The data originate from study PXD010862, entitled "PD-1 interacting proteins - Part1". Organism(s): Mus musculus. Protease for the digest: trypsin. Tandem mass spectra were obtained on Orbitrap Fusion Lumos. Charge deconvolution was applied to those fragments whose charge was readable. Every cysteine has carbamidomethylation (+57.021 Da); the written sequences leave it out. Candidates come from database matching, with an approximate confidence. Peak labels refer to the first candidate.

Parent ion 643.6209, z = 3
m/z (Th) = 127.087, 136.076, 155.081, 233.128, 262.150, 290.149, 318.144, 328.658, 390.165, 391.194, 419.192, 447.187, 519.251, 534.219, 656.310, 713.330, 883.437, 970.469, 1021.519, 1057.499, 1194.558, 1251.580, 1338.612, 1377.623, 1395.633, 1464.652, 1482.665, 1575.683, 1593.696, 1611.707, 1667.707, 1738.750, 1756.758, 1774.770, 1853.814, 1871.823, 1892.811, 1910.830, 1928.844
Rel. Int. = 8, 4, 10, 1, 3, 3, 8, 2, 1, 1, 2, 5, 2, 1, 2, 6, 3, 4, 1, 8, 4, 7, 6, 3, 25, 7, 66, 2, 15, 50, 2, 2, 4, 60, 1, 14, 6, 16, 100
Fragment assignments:
262.150,y2 +SR
391.194,y3 +E
519.251,y4 +Q
656.310,y5 +H
328.658,y5^2
713.330,y6 +G
883.437,y8 +GL
970.469,y9 +S
1057.499,y10 +S
1194.558,y11 +H
1251.580,y12 +G
1338.612,y13 +S
1395.633,y14 +G
1482.665,y15 +S
1611.707,y16 +E
1774.770,y17 +Y
1871.823,y18 +P
155.081,b2 +GP
318.144,b3 +Y
447.187,b4 +E
534.219,b5 +S
1667.707,b17
1377.623,y14-18
1464.652,y15-18
1593.696,y16-18
1756.758,y17-18
1853.814,y18-18
127.087,a2
290.149,a3
419.192,a4
1928.844,prec
390.165,int PYE
136.076,immonium Y
Call: GPYESGSGHSSGLGHQESR (confidence 99%)
Formula: C78H117N27O31 | Backbone bonds with an ion: 16 of 18 | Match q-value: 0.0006 | Source protein: Hornerin (HRNR, Q86YZ3) | Location: 572-590 | Order taken from the database: G12-L13, S18-R19